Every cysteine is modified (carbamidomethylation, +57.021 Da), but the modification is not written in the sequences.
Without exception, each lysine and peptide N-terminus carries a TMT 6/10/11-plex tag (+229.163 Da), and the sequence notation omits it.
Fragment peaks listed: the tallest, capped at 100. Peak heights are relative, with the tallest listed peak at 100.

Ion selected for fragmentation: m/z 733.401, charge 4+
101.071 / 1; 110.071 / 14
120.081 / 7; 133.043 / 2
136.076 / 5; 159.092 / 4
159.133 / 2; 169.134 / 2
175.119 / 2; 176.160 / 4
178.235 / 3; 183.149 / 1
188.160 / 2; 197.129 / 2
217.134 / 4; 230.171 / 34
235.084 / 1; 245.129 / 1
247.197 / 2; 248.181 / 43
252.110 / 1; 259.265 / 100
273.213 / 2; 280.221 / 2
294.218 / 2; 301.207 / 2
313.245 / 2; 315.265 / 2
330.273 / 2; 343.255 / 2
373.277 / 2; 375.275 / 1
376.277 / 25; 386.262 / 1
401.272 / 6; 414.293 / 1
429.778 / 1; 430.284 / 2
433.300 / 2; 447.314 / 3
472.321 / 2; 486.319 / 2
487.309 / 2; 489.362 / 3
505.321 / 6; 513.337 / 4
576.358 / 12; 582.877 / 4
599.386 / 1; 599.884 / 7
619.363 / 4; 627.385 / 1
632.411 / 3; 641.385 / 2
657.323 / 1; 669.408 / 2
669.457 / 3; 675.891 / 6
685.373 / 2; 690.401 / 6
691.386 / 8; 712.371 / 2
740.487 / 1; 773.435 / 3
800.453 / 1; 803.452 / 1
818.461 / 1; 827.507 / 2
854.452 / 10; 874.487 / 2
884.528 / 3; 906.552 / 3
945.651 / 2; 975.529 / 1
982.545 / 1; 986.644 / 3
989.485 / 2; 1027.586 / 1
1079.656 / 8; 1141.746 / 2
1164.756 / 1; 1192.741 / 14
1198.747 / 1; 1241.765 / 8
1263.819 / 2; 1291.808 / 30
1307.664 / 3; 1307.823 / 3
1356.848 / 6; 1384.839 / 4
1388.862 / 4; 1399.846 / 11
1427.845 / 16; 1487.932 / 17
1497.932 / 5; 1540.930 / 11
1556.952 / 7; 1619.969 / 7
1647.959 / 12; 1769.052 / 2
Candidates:
  IGIRPGQQIVPVCPFTTM(+15.99)ANEK: strong
Modified residues: oxidation on M18; Neutral mass: 2929.575 Da; Order taken from the database: G2-R4, P5-Q8, P14-M18
Labelled peaks:
230.171	cleaved tag
1291.808	b10
376.277	y1
1487.932	b12
1192.741	b9
1647.959	b13
1079.656	b8
1619.969	a13
120.081	imm. F
690.401	y4
505.321	y2
1388.862	b11
619.363	y3
773.435	y5-CH4SO
669.457	b4
874.487	y6-CH4SO
343.255	b1
133.043	imm. C(cam)
1263.819	a10
487.309	y2-H2O
975.529	y7-CH4SO
101.071	imm. Q

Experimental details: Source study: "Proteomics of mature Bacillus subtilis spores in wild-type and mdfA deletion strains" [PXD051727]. Biological source: Bacillus subtilis PY79. Sample conditions: strain: PY79; material: mature spores; extract: high pH reversed-phase peptide fraction; fraction: 7. The protein sample was treated with trypsin for digestion. The data come from Orbitrap Fusion.